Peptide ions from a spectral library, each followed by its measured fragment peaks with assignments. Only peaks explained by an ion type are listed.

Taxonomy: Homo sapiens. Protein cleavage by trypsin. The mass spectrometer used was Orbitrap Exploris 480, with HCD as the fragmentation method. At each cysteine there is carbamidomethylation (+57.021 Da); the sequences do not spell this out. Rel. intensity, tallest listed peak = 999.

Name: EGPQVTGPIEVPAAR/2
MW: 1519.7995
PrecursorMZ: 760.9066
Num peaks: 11
283.140 274 int(GPQ)
284.124 177 b3
394.172 388 b4-H2O
414.248 298 y4
511.251 141 b5
513.313 171 y5
642.356 184 y6
852.493 414 y8
909.517 561 y9
1010.562 999 y10
1109.627 197 y11
Posterior probability: 0.99

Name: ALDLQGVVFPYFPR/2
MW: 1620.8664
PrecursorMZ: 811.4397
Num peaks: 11
157.134 208 a2
185.129 132 b2
300.155 577 b3
357.177 105 int(DLQ)
413.241 116 b4
541.299 110 b5
679.355 488 y5
826.423 294 y6
925.494 999 y7
1024.562 157 y8
1081.584 882 y9
Posterior probability: 0.99

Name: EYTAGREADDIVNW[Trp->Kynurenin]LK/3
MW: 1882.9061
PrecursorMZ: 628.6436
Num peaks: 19
130.086 72 y1-NH3
136.076 323 imm Y
147.113 174 y1
260.197 180 y2
265.119 528 a2
275.103 174 b2-H2O
376.151 245 b3-H2O
450.271 152 y3
564.315 340 y4
663.383 822 y5
710.365 244 y12(2+)
745.884 459 y13(2+)
776.464 82 y6
796.407 999 y14(2+)
891.496 167 y7
975.419 94 b9-H2O
1006.520 90 y8
1090.445 460 b10-H2O
1108.454 98 b10
Posterior probability: 0.90